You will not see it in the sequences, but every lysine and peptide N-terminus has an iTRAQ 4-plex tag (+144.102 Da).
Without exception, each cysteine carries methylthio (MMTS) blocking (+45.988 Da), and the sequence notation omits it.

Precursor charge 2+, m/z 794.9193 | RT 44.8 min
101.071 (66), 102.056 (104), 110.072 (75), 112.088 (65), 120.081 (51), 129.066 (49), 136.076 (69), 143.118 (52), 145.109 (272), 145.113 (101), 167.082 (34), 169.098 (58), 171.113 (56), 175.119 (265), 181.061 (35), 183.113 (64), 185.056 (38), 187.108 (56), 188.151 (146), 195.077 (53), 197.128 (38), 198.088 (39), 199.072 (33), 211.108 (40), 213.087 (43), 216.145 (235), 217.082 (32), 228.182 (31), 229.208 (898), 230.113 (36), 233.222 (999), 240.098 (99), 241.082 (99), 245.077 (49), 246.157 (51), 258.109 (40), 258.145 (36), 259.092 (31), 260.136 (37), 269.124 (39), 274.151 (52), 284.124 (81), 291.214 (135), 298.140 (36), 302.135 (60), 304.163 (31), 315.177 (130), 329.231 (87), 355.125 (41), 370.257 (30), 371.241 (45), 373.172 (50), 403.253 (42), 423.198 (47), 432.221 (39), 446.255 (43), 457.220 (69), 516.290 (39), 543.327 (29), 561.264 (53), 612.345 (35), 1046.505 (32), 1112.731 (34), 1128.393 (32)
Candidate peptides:
1) AIVDSVAVEEQER: very high
Precursor mass error: +0.9 ppm
Protein: Protein EFR3 homolog B (Efr3b, Q6ZQ18)
Location: 729-741
Organism: Mus musculus
Neutral mass: 1587.824 Da
Interpreted peaks:
| m/z | ion |
|---|---|
| 145.109 | whole tag |
| 175.119 | y1 |
| 216.145 | b1 |
| 188.151 | a1 |
| 102.056 | E immonium |
| 329.231 | b2 |
| 101.071 | Q immonium |
| 112.088 | R-NH3 immonium |
| 561.264 | y4 |
| 432.221 | y3 |
| 612.345 | b5-H2O |
| 1046.505 | y9 |
| 304.163 | y2 |
| 543.327 | b4 |

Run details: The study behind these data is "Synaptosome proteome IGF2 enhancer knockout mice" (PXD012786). The sample was prepared from Mus musculus. An enhancer in the IGF2 locus found hypomethylated in neurons of people with major psychosis was deleted in mice to test its role in dopamine function. Striatal synaptosomes from wild-type and Igf2 enhancer knockout mice (two pools of three mice per genotype) were compared by iTRAQ 4-plex quantitative proteomics. Digestion was done with trypsin. Which instrument? Q Exactive.